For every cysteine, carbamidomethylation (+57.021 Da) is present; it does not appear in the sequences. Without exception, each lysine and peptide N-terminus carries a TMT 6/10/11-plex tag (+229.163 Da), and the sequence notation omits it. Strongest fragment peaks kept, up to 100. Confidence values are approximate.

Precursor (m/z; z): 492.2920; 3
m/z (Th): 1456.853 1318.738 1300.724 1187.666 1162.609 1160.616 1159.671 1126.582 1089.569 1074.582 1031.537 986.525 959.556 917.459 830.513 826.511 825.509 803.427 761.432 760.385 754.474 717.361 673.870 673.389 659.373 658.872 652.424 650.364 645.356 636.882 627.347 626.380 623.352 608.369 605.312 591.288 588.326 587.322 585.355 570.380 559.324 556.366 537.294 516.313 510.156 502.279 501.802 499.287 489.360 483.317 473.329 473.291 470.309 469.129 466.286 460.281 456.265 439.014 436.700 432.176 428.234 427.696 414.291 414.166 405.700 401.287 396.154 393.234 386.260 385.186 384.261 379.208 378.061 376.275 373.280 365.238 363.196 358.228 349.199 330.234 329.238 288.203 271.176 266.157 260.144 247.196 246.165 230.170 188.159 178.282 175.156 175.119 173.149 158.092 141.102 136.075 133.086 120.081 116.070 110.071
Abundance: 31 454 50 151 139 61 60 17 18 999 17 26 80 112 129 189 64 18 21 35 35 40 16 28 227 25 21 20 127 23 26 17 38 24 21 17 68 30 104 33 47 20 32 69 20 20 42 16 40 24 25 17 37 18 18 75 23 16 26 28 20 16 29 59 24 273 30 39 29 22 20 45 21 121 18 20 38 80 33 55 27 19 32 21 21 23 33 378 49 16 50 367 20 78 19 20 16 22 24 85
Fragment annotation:
ion	m/z
y1 +R	175.119
y2 +L	288.203
y3 +L	401.287
y4 +D	516.313
y5 +E	645.356
y6 +D	760.385
y7^2 +K	559.324
b1 +Q	358.228
b3 +KD	830.513
b4 +E	959.556
b5 +D	1074.582
b6 +L	1187.666
y1-17	158.092
y2-17	271.176
y3-17	384.261
y4-17	499.287
y5-18	627.347
a1	330.234
a6	1159.671
internal KDED	717.361
whole tag	230.170
Peptide: QKDEDLLR, probability 99%
Modifications: only the fixed ones | Formula: C58[13C]8H113N15[15N]2O20 | Mass error: -1.0 ppm | Matched intensity: 47% | From protein: Golgb1 protein (Golgb1, B2RWW2) | Location: 2106-2113 | Taxon: Mus musculus | Measured neutral mass: 1473.854 Da | Residues the ladder does not order: none

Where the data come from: The sample under study is from Mus musculus. Enzymatic digestion was performed using trypsin. For these measurements the instrument was Orbitrap Fusion Lumos.